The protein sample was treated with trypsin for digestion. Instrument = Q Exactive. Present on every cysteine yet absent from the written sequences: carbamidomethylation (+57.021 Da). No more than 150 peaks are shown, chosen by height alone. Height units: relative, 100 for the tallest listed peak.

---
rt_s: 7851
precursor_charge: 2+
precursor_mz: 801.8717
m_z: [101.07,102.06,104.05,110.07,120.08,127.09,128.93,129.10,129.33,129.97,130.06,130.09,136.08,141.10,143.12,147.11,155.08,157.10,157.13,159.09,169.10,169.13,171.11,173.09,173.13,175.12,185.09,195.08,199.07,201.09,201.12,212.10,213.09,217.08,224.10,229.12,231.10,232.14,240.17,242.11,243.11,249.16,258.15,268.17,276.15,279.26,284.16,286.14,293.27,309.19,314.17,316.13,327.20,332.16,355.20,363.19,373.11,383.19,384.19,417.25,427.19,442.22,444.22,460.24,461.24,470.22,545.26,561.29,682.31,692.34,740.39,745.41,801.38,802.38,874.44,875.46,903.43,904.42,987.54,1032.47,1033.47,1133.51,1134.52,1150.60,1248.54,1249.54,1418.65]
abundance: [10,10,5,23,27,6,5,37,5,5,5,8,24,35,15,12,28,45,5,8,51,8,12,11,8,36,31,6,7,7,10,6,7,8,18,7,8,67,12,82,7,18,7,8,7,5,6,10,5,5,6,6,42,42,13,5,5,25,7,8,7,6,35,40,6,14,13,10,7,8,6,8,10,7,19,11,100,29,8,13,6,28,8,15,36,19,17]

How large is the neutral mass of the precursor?
1601.729 Da, obtained as 2 × (m/z − 1.00728).

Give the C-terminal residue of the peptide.
The residue is arginine (R).

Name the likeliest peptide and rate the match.
#1 SPGIDTEPNFTPDGR - 99%

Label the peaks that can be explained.
y8 at 903.43; b3 at 242.11; y2 at 232.14; a2 at 157.10; a4 at 327.20; y11 at 1248.54; y1 at 175.12; y4 at 444.22; b2 at 185.09; PG internal at 155.08; y10 at 1133.51; imm F at 120.08; PGID internal at 383.19; y11 isotope at 1249.54; b3-H2O at 224.10; y13 at 1418.65; GI-CO internal at 143.12; b5 at 470.22; y9 at 1032.47; y5 at 545.26; b4 at 355.20; GI internal at 171.11; imm E at 102.06; GID internal at 286.14; ID-CO internal at 201.12; y10 isotope at 1134.52; DT internal at 217.08; TE internal at 231.10; PGI internal at 268.17; y6 at 692.34; y4-NH3 at 427.19; b3 isotope at 243.11; ID internal at 229.12; PD internal at 213.09; b7-H2O at 682.31; DT-H2O internal at 199.07; PG-CO internal at 127.09; PN internal at 212.10

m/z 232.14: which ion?
The ion observed at m/z 232.14 is y2. It represents the last 2 residues (GR), charge 1+.

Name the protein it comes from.
Tol-Pal system protein TolB (tolB, Q7WFN4), residues 296 to 310.